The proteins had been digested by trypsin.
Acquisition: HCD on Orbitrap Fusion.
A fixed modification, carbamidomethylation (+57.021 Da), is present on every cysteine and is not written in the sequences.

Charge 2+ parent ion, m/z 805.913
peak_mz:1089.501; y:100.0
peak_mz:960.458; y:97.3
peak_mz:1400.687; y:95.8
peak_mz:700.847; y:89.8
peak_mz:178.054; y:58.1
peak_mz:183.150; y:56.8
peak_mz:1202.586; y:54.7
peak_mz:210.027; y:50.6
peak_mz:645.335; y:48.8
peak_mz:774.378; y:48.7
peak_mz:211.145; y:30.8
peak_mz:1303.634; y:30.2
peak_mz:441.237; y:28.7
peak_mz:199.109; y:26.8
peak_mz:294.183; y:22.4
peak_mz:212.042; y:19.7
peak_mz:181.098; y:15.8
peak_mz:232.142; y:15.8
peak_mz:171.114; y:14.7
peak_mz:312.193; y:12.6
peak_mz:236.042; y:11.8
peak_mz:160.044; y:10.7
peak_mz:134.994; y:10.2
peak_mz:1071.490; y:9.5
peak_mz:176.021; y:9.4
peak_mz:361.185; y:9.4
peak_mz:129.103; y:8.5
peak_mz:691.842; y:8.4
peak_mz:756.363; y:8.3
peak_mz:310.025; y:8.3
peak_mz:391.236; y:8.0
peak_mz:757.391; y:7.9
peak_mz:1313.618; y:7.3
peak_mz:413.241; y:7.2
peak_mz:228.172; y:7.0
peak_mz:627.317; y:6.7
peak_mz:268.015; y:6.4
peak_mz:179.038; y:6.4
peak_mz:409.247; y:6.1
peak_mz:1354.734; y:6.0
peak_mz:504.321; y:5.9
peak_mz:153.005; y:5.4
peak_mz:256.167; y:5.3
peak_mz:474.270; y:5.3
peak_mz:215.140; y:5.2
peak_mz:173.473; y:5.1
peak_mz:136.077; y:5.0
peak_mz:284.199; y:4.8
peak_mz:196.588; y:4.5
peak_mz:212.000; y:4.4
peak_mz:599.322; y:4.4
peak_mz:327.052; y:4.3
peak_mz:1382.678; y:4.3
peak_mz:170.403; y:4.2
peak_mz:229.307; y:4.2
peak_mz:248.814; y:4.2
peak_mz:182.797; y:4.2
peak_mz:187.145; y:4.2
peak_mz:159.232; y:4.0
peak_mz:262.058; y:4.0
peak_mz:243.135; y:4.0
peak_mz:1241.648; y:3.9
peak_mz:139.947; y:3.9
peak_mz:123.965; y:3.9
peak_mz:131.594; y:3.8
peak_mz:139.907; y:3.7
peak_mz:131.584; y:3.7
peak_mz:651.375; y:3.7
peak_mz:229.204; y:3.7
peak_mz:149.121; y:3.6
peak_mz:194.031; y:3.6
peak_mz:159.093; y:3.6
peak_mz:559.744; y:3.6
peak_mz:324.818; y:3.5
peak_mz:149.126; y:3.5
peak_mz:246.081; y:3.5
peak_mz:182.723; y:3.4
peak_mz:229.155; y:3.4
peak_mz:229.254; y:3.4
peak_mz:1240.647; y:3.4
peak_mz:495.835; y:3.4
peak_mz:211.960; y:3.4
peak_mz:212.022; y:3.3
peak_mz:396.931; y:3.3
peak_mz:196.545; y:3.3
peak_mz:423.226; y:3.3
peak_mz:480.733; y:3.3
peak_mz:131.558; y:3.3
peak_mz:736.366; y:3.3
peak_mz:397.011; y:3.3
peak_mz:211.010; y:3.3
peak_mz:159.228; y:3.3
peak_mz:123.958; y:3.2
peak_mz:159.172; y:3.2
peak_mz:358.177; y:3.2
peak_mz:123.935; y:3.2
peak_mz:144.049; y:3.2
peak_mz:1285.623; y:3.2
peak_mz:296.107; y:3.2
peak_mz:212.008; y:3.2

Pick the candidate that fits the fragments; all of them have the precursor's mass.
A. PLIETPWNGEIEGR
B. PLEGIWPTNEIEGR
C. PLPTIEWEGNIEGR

C
The matched b and y ions number 11 for A, 7 for B and 16 for C.

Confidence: 99%
What each peak is: {"y9": 1089.501, "y8": 960.458, "y12": 1400.687, "y12++": 700.847, "a2": 183.150, "y10": 1202.586, "y6": 645.335, "y7": 774.378, "b2": 211.145, "y11": 1303.634, "PTIE internal": 441.237, "PT internal": 199.109, "LPT-H2O internal": 294.183, "PT-H2O internal": 181.098, "y2": 232.142, "PT-CO internal": 171.114, "LPT internal": 312.193, "y9-H2O": 1071.490, "y3": 361.185, "y12-H2O++": 691.842, "y7-H2O": 756.363, "b4-H2O": 391.236, "y13++": 757.391, "PTIEW internal": 627.317, "b4": 409.247, "b5-H2O": 504.321, "y4": 474.270, "TI internal": 215.140, "y12-H2O": 1382.678, "TI-CO internal": 187.145, "IE internal": 243.135, "b6": 651.375, "imm. W": 159.093, "y8++": 480.733, "y11-H2O": 1285.623}